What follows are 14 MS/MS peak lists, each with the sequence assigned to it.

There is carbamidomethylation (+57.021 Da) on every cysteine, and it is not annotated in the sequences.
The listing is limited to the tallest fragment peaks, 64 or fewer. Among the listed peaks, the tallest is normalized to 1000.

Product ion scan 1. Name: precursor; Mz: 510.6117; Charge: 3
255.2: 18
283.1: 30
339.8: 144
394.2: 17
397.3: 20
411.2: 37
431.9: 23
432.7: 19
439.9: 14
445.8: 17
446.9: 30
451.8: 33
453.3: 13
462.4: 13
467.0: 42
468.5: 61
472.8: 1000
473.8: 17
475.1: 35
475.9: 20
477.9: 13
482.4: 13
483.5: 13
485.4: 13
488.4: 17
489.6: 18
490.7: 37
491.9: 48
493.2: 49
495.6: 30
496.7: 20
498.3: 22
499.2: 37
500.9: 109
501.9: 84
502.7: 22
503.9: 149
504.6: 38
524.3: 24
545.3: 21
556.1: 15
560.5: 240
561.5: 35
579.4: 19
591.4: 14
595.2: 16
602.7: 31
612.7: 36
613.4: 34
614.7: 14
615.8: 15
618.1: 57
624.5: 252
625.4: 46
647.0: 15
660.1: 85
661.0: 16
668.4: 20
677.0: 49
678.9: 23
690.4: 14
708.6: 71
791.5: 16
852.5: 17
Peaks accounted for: 339.8 is y5^2, 468.5 is y8^2 +AAD, 503.9 is y9^2 +A, 560.5 is y10^2 +L, 624.5 is y11^2 +Q, 660.1 is y12^2 +A, 708.6 is y13^2 +P, 472.8 is y13^3, 283.1 is b4, 411.2 is b5 +Q, 524.3 is b6 +L
Candidate sequences: {"GGPAQLAAADPHRLR": "99%"}

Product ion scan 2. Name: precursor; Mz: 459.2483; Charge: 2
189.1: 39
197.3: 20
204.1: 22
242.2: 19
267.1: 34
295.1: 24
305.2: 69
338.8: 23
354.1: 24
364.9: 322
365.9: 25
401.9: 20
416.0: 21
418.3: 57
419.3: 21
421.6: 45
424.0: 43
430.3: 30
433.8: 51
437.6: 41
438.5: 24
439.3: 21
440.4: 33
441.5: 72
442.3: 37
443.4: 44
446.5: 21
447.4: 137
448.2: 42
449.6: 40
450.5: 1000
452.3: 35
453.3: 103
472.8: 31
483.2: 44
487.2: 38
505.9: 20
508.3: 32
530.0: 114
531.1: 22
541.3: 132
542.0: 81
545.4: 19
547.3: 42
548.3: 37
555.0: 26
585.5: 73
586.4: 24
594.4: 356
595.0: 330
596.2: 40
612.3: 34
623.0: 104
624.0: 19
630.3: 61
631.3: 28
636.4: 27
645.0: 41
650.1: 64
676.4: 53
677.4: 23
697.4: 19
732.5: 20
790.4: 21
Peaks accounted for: 204.1 is y2 +GK, 305.2 is y3 +T, 418.3 is y4 +L, 547.3 is y5 +E, 676.4 is y6 +E, 242.2 is b2 +QI, 354.1 is b3-17, 483.2 is b4-17, 697.4 is b6-17, 450.5 is p-18^2, 419.3 is y4+i, 677.4 is y6+i
Candidate sequences: {"QIEELTGK": "98%"}

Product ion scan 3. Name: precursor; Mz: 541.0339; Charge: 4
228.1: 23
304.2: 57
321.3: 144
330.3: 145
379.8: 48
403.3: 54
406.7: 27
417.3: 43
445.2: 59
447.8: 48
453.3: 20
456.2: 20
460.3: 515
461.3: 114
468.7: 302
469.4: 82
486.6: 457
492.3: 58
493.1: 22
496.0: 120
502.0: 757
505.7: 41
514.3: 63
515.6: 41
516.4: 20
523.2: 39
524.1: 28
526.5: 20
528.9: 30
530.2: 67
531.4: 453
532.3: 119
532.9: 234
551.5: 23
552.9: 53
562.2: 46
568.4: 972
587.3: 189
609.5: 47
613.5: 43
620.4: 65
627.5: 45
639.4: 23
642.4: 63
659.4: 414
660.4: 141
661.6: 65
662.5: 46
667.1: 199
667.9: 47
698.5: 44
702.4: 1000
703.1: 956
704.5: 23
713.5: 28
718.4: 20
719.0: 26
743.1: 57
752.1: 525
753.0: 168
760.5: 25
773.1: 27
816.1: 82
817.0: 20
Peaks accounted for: 304.2 is y2 +ER, 403.3 is y3 +V, 460.3 is y4 +G, 531.4 is y5 +A, 659.4 is y6 +Q, 330.3 is y6^2, 228.1 is b2 +AR, 469.4 is b5 +GLA, 552.9 is b10^2, 667.1 is b12^2 +LD, 702.4 is b13^2 +A, 468.7 is b13^3, 752.1 is b14^2 +V, 502.0 is b14^3, 816.1 is b15^2 +Q, 568.4 is b16^3 +A, 587.3 is b17^3 +G, 514.3 is y5-17, 642.4 is y6-17, 461.3 is y4+i, 532.3 is y5+i, 660.4 is y6+i
Candidate sequences: {"ARGLAHPQLCLDAVQAGVER": "99%"}

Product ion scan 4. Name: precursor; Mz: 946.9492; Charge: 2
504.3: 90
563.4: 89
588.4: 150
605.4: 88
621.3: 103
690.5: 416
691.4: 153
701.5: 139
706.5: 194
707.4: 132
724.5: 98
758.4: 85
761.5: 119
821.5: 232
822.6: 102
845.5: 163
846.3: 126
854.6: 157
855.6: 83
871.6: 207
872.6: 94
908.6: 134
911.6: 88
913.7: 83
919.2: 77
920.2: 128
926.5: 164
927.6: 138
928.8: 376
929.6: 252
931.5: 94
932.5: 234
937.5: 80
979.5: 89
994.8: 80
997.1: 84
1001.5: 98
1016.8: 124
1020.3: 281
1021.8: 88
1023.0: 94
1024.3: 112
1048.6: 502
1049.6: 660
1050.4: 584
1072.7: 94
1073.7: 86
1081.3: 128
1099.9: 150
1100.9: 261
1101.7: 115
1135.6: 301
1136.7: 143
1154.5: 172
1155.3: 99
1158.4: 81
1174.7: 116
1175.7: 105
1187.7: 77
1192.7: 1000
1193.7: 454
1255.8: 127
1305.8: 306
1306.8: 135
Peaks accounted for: 504.3 is y5, 605.4 is y6 +T, 706.5 is y7 +T, 821.5 is y8 +D, 1048.6 is y10 +VQ, 1135.6 is y11 +S, 1192.7 is y12 +G, 1305.8 is y13 +L, 588.4 is b5, 701.5 is b6 +L, 758.4 is b7 +G, 845.5 is b8 +S, 1072.7 is b10 +VQ, 1187.7 is b11 +D, 931.5 is y9-18, 932.5 is y9-17, 1174.7 is y12-18, 926.5 is b9-18, 822.6 is y8+i, 1136.7 is y11+i, 1175.7 is y12-18+i, 1193.7 is y12+i, 1306.8 is y13+i
Candidate sequences: {"ILDDMLGSVQDTTGGGWK": "90%"}

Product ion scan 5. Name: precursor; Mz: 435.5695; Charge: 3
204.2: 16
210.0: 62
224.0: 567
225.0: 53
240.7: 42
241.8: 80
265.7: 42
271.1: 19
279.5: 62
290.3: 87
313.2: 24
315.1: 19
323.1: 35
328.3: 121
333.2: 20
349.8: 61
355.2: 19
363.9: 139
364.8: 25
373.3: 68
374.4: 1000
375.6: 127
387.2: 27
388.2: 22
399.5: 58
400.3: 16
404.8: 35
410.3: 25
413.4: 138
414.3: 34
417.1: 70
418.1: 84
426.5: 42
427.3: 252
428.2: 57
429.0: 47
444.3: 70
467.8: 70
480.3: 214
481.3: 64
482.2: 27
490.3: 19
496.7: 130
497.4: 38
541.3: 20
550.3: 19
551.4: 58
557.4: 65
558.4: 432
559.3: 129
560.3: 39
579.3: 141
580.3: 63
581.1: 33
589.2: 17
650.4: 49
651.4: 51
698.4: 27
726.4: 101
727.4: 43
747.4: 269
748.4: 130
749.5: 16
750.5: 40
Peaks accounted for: 333.2 is y3 +EGK, 480.3 is y4 +F, 579.3 is y5 +V, 290.3 is y5^2, 650.4 is y6 +A, 747.4 is y7 +P, 374.4 is y7^2, 427.3 is b4, 558.4 is b5 +M, 726.4 is b7 +PA, 363.9 is b7^2, 413.4 is b8^2 +V, 551.4 is b10^2 +FE, 328.3 is b6^2 or a3, 428.2 is b4+i, 481.3 is y4+i, 559.3 is b5+i, 580.3 is y5+i, 727.4 is b7+i, 748.4 is y7+i
Candidate sequences: {"KLNAMPAVFEGK": "99%"}

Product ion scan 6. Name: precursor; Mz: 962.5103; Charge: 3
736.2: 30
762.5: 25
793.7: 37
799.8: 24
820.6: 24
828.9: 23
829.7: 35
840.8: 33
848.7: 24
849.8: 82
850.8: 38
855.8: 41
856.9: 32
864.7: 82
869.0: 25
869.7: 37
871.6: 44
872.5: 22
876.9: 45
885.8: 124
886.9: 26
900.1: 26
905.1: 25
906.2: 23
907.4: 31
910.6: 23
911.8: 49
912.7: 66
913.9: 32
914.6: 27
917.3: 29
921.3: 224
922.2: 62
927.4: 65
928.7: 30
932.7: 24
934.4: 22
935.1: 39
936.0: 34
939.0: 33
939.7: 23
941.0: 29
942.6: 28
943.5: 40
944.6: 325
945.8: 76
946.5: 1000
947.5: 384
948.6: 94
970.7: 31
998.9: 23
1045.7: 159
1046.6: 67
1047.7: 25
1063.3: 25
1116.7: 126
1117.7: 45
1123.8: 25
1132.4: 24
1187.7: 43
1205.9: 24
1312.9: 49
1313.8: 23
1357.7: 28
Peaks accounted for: 762.5 is y7, 946.5 is y9 +PS, 1045.7 is y10 +V, 1116.7 is y11 +A, 1187.7 is y12 +A, 944.6 is b8, 885.8 is b16^2, 921.3 is b17^2 +A, 947.5 is y9+i, 1046.6 is y10+i, 1117.7 is y11+i
Candidate sequences: {"LRLDSFLVEQIAAELAAVPSSAQDVSR": "90%"}

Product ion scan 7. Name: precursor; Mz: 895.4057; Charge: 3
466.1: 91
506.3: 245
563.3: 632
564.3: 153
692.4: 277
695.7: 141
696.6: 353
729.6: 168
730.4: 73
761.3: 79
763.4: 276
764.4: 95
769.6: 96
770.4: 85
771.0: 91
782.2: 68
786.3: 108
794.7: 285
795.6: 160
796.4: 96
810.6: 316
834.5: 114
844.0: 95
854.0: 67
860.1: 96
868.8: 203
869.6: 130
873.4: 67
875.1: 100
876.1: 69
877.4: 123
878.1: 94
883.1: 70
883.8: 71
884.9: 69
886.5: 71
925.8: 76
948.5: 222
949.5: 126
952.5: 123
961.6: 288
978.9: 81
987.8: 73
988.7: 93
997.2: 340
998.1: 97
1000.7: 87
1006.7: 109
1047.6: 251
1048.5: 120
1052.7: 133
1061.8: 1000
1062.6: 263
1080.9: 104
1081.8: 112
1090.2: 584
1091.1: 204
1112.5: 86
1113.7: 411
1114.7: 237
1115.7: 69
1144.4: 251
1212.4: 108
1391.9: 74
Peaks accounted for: 506.3 is y4, 563.3 is y5 +G, 692.4 is y6 +E, 763.4 is y7 +A, 834.5 is y8 +A, 948.5 is y10 +GG, 1047.6 is y11 +V, 868.8 is b19^2, 961.6 is b22^2 +GGA, 997.2 is b23^2 +A, 1061.8 is b24^2 +E, 1090.2 is b25^2 +G, 1212.4 is b27^2 +PF, 873.4 is y9-18, 810.6 is b18-18^2, 860.1 is b19-18^2, 952.5 is b22-18^2, 1052.7 is b24-18^2, 564.3 is y5+i, 764.4 is y7+i, 949.5 is y10+i, 1048.5 is y11+i
Candidate sequences: {"EAAAAEHAEDGAEGAASVVGGAAEGPFSR": "90%"}

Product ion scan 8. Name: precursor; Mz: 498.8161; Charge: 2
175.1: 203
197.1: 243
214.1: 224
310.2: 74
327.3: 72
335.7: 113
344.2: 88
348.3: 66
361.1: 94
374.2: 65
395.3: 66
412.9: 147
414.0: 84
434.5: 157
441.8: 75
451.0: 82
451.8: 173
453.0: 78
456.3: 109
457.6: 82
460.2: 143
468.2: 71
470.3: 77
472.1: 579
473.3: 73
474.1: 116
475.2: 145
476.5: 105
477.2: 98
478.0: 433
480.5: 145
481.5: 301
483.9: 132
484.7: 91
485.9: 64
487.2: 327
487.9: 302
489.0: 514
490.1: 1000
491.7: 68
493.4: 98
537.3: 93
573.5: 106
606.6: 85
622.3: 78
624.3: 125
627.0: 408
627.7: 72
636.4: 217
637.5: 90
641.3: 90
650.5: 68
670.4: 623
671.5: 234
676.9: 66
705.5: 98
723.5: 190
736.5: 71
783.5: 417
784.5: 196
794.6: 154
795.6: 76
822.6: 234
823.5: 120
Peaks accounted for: 175.1 is y1 +R, 361.1 is y3 +SV, 460.2 is y4 +V, 573.5 is y5 +I, 670.4 is y6 +P, 335.7 is y6^2, 783.5 is y7 +L, 470.3 is y8^2 +R, 214.1 is b2 +GR, 327.3 is b3 +L, 537.3 is b5 +PI, 636.4 is b6 +V, 723.5 is b7 +S, 822.6 is b8 +V, 197.1 is b2-17, 310.2 is b3-17, 705.5 is b7-18, 490.1 is p-18^2, 637.5 is b6+i, 671.5 is y6+i, 784.5 is y7+i, 823.5 is b8+i
Candidate sequences: {"GRLPIVSVR": "99%"}

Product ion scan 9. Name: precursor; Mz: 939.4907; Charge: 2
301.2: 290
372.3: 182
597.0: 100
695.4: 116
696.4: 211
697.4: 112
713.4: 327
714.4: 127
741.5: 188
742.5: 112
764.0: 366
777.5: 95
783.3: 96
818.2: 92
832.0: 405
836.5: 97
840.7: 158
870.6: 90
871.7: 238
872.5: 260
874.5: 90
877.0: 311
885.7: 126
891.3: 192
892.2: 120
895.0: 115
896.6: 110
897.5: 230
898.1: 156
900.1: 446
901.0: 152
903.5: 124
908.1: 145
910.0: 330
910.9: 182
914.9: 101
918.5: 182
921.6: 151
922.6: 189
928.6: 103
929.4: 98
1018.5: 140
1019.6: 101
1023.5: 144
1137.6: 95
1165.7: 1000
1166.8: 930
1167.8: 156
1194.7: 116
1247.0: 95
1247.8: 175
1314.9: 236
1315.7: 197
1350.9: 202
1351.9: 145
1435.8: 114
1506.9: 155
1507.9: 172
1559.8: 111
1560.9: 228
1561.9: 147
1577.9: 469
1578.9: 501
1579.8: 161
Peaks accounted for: 301.2 is y3 +PGK, 372.3 is y4 +A, 741.5 is y8, 1165.7 is y12, 1350.9 is y14 +GQ, 840.7 is y18^2, 713.4 is b8, 1137.6 is b12, 1194.7 is b13 +G, 1435.8 is b15 +QL, 1506.9 is b16 +A, 1577.9 is b17 +A, 922.6 is y10-18, 695.4 is b8-18, 696.4 is b8-17, 921.6 is b10-17, 1559.8 is b17-18, 1560.9 is b17-17, 697.4 is b8-17+i, 714.4 is b8+i, 742.5 is y8+i, 1166.8 is y12+i, 1351.9 is y14+i, 1507.9 is b16+i, 1561.9 is b17-17+i, 1578.9 is b17+i
Candidate sequences: {"VVNGSAGQPQAQGQLAAPGK": "90%"}

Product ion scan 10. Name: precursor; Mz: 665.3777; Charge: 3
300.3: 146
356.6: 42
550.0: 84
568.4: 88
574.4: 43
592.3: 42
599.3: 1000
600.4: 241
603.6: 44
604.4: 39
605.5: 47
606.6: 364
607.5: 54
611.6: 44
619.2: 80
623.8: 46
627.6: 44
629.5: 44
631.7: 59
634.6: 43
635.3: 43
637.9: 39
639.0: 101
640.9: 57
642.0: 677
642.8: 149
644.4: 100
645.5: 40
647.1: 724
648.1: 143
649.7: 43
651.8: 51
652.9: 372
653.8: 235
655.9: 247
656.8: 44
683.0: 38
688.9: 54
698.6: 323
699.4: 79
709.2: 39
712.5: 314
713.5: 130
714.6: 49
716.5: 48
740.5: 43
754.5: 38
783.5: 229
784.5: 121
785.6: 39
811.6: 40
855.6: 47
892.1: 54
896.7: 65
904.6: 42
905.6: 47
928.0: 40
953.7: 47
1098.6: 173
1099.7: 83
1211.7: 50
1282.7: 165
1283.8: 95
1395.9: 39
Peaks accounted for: 599.3 is y5, 300.3 is y5^2, 712.5 is y6 +L, 783.5 is y7 +A, 896.7 is y8 +I, 953.7 is y9 +G, 568.4 is b5, 855.6 is b8 +SEA, 1098.6 is b10 +WG, 550.0 is b10^2, 1211.7 is b11 +I, 606.6 is b11^2, 1282.7 is b12 +A, 642.0 is b12^2, 1395.9 is b13 +L, 698.6 is b13^2, 600.4 is y5+i, 713.5 is y6+i, 1099.7 is b10+i, 1283.8 is b12+i
Candidate sequences: {"VLLELSEAWGIALPVEVR": "90%"}

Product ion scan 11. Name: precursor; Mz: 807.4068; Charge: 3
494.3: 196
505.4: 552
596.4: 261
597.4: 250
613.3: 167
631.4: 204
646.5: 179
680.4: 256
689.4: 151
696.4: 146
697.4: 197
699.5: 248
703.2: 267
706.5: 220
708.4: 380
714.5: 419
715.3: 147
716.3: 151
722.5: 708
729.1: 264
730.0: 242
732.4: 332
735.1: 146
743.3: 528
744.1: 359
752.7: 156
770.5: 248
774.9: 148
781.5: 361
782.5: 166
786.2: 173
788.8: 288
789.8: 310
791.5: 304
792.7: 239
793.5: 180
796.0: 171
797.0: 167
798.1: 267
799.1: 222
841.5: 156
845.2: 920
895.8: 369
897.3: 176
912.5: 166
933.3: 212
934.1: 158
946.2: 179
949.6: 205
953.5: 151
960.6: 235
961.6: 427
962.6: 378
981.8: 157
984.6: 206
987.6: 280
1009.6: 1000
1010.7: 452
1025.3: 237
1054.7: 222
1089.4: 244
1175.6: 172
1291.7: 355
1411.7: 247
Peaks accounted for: 699.5 is y6, 770.5 is y7 +A, 841.5 is y8 +A, 912.5 is y9 +A, 1009.6 is y10 +P, 505.4 is y10^2, 845.2 is y17^2, 895.8 is y18^2 +T, 946.2 is y19^2 +T, 981.8 is y20^2 +A, 631.4 is b8, 732.4 is b9 +T, 1411.7 is b16, 706.5 is b16^2, 897.3 is b21^2, 1025.3 is b23^2 +QQ, 1089.4 is b24^2 +Q, 613.3 is b8-18, 781.5 is b18-18^2, 1010.7 is y10+i
Candidate sequences: {"TASAGAATTPSPAAQQPAAAAQQQPK": "90%"}

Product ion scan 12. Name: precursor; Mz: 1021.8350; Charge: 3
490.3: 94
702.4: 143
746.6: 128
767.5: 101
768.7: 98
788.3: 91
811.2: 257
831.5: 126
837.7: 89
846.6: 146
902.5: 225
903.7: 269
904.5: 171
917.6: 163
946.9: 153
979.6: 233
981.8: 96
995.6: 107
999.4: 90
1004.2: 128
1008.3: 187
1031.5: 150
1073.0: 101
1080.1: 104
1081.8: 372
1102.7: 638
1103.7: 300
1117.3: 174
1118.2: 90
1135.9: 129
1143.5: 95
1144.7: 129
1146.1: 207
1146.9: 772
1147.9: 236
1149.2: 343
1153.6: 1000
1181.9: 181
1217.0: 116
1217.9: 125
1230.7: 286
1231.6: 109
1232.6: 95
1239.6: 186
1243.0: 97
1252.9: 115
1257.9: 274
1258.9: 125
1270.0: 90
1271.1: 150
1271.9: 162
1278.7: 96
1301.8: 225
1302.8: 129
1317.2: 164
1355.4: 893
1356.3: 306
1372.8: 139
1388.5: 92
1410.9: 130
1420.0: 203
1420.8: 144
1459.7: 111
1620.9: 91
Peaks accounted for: 702.4 is y8, 831.5 is y9 +E, 902.5 is y10 +A, 1031.5 is y11 +E, 1102.7 is y12 +A, 1230.7 is y13 +K, 1301.8 is y14 +A, 1372.8 is y15 +A, 1143.5 is y24^2, 1243.0 is y26^2 +PT, 1271.1 is y27^2 +G, 1355.4 is y29^2 +PA, 1420.0 is y30^2 +E, 1278.7 is b12, 746.6 is b15^2 +AAA, 1620.9 is b16 +E, 811.2 is b16^2, 846.6 is b17^2 +A, 917.6 is b19^2 +AA, 981.8 is b20^2 +K, 1081.8 is b22^2 +AE, 1117.3 is b23^2 +A, 1181.9 is b24^2 +E, 788.3 is b24^3, 1252.9 is b26^2 +AA, 1317.2 is b27^2 +E, 1388.5 is b29^2 +AA, 837.7 is b17-18^2, 1008.3 is b21-18^2, 1103.7 is y12+i, 1231.6 is y13+i, 1302.8 is y14+i
Candidate sequences: {"KPEPAGPTEEEIAAAEAAAKAEAEAAEAAAAK": "99%"}

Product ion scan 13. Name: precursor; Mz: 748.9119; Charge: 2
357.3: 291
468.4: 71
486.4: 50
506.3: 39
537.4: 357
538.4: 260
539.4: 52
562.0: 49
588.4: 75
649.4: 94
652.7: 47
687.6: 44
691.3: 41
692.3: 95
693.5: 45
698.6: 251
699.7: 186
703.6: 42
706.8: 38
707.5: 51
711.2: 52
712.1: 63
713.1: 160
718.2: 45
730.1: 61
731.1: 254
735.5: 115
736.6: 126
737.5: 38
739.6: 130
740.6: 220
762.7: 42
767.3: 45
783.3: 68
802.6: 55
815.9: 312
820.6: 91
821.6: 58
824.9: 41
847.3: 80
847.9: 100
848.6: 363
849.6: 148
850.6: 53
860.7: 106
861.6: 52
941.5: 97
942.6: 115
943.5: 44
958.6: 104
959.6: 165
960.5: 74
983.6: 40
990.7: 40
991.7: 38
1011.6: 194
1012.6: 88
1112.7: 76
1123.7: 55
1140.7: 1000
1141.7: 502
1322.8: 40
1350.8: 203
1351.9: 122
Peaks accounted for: 357.3 is y3 +PIK, 486.4 is y4 +E, 649.4 is y5 +Y, 588.4 is b5, 735.5 is b6 +F, 848.6 is b7 +I, 1011.6 is b8 +Y, 1140.7 is b9 +E, 1350.8 is b11 +PI, 468.4 is y4-18, 1123.7 is b9-17, 707.5 is a6, 820.6 is a7, 983.6 is a8, 1112.7 is a9, 849.6 is b7+i, 1012.6 is b8+i, 1141.7 is b9+i, 1351.9 is b11+i
Candidate sequences: {"RGFVQFIYEPIK": "99%"}

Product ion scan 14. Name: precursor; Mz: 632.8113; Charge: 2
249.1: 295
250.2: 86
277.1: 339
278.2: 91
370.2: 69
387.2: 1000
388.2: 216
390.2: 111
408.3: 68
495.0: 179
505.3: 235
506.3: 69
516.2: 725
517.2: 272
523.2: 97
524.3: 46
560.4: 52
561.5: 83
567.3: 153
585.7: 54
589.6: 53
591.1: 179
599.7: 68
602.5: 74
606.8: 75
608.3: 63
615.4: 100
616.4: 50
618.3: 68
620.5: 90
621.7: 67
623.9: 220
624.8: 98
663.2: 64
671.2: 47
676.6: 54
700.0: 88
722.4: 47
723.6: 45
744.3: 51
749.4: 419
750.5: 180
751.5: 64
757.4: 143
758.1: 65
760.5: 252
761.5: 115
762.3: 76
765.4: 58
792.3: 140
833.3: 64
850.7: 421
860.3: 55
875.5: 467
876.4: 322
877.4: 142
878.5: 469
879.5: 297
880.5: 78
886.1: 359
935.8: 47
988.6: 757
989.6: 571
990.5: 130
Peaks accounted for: 387.2 is y3 +PDR, 516.2 is y4 +E, 760.5 is y6 +ML, 875.5 is y7 +D, 988.6 is y8 +L, 495.0 is y8^2, 277.1 is b2 +YL, 390.2 is b3 +L, 505.3 is b4 +D, 749.4 is b6 +ML, 878.5 is b7 +E, 370.2 is y3-17, 618.3 is b5-18, 249.1 is a2, 623.9 is p-18^2, 388.2 is y3+i, 506.3 is b4+i, 517.2 is y4+i, 750.5 is b6+i, 761.5 is y6+i, 876.4 is y7+i, 879.5 is b7+i, 989.6 is y8+i
Candidate sequences: {"YLLDMLEPDR": "99%"}

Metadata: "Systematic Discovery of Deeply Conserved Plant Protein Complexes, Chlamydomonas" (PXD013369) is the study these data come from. Organism(s): Chlamydomonas reinhardtii. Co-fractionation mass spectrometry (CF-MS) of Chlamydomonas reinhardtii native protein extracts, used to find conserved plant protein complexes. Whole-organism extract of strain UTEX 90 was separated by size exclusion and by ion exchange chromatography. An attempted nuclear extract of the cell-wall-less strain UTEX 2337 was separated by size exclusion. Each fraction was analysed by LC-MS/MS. Conditions of this sample: run type: fraction series; strain: UTEX 2337 (cell wall-less); material: whole cells; extract: nuclear extract (CelLytic PN kit); method: size exclusion fractionation (BioSep-SEC-s4000), Orbitrap Fusion; fraction: 34. Protein cleavage by trypsin. Fragment m/z values are accurate only to about 0.5.